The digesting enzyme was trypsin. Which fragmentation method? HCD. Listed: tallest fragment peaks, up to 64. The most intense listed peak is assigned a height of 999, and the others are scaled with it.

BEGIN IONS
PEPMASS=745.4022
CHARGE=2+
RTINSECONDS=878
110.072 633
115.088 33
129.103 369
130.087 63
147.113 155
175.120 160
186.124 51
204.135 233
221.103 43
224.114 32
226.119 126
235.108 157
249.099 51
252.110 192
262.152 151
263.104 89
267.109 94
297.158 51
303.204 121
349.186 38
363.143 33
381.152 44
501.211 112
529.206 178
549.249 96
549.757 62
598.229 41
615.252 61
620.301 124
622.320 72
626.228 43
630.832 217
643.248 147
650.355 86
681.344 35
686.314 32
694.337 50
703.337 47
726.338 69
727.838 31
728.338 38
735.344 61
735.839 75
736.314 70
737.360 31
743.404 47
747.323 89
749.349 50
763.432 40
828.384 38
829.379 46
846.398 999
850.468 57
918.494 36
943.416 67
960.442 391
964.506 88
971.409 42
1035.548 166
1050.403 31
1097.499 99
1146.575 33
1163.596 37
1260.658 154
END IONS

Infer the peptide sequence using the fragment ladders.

The neutral mass is 1488.790 Da for the 2+ precursor at m/z 745.4022.

y ladder, read from the C-terminal end, beginning with water plus a proton (19.018):
y1 175.120: +156.102 = R
y2 262.152: +87.032 = S
y3 349.186: +87.034 = S
y ion 650.355: +301.169 = unidentified residues
y ion 763.432: +113.077 = L/I
y ion 850.468: +87.036 = S
y ion 964.506: +114.038 = N
y ion 1035.548: +71.042 = A
y ion 1163.596: +128.048 = Q
y ion 1260.658: +97.062 = P
Remainder from the last y ion to MH+: 229.14 = a gap, perhaps K + T

These singly charged ions give only part of the sequence: [229.14]PQANSL[301.169]SSR. Any L could be I.

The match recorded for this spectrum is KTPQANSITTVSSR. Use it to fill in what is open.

229.14 Da is KT, whose residues add up to 229.143.
301.169 Da is TTV, whose residues add up to 301.164.
Calculated mass 1488.790 Da; observed 1488.790 Da.

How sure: very strong
Peak identities:
630.83	y12++
1035.55	y10
175.12	y1
1260.66	y12
262.15	y2
964.51	y9
650.36	y6
850.47	y8
763.43	y7
349.19	y3
1163.60	y11
1146.58	y11-NH3